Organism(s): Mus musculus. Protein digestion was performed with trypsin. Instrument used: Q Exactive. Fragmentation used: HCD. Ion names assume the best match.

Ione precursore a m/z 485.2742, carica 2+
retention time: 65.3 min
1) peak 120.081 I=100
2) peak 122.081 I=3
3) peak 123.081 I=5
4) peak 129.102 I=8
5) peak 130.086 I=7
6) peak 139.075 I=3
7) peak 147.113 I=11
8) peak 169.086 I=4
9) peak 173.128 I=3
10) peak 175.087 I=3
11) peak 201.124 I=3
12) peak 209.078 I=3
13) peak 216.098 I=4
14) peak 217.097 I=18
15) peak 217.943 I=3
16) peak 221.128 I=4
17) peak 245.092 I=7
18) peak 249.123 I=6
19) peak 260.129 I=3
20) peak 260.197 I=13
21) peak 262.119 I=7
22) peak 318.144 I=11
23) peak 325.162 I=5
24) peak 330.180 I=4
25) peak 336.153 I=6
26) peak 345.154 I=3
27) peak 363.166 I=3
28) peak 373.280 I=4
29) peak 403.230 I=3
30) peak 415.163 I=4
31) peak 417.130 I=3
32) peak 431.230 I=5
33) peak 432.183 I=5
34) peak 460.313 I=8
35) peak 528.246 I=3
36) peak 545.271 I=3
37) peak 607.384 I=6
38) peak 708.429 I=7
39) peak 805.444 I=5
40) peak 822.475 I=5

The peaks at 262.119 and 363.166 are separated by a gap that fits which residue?
The gap amounts to 101.047; the matching residue is threonine (T) at residue mass 101.048.

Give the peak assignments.
147.113 y1 | 260.197 y2 | 373.280 y3 | 460.313 y4 | 607.384 y5 | 708.429 y6 | 822.475 y7 | 262.119 b2 | 363.166 b3 | 129.102 y1-H2O | 130.086 y1-NH3 | 805.444 y7-NH3 | 403.230 y7-NH3 2+ | 245.092 b2-NH3 | 345.154 b3-H2O | 173.128 internal SI-CO | 201.124 internal SI | 216.098 internal NT | 221.128 internal TF-CO | 249.123 internal TF | 318.144 internal TFS-H2O | 336.153 internal TFS | 120.081 immonium F

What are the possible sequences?
FNTFSILK, secure